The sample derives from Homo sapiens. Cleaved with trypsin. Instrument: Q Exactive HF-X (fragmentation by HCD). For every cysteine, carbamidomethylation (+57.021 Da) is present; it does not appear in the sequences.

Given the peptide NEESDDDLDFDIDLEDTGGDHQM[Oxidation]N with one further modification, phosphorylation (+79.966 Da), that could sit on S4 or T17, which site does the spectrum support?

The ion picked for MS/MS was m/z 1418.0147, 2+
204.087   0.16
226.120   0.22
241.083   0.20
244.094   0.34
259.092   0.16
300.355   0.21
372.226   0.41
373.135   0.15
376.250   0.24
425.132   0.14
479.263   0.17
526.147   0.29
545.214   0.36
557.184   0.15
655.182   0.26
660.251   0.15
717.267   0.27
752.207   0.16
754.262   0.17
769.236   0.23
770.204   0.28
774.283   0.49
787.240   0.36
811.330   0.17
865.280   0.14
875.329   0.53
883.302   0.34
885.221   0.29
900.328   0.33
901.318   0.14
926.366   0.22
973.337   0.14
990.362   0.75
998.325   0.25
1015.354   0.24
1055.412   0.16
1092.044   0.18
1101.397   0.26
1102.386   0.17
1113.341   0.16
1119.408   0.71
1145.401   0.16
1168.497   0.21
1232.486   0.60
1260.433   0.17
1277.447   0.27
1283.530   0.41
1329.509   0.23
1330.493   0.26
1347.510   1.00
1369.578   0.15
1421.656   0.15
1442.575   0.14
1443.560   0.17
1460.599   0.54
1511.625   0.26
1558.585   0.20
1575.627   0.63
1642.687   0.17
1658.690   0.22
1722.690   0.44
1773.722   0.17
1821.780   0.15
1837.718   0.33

y9 at 990.362, y10 at 1119.408 and y12 at 1347.510: consistent with S4, not with T17. Position of the modification: S4. Written out: NEES[Phospho]DDDLDFDIDLEDTGGDHQM[Oxidation]N.

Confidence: 99%
Fragment ions: {"545.214": "y4", "660.251": "y5", "717.267": "y6", "774.283": "y7", "875.329": "y8", "990.362": "y9", "1119.408": "y10", "1232.486": "y11", "1347.510": "y12", "1460.599": "y13", "1575.627": "y14", "1722.690": "y15", "1837.718": "y16", "244.094": "b2", "373.135": "b3", "885.221": "b7", "1113.341": "b9", "811.330": "y8-64", "926.366": "y9-64", "973.337": "y9-17", "1101.397": "y10-18", "1102.386": "y10-17", "1168.497": "y11-64", "1329.509": "y12-18", "1330.493": "y12-17", "1442.575": "y13-18", "1443.560": "y13-17", "1511.625": "y14-64", "1558.585": "y14-17", "1658.690": "y15-64", "1773.722": "y16-64", "557.184": "b5-98", "787.240": "b7-98", "900.328": "b8-98", "1015.354": "b9-98", "1277.447": "b11-98", "241.083": "internal EE-18", "259.092": "internal EE"}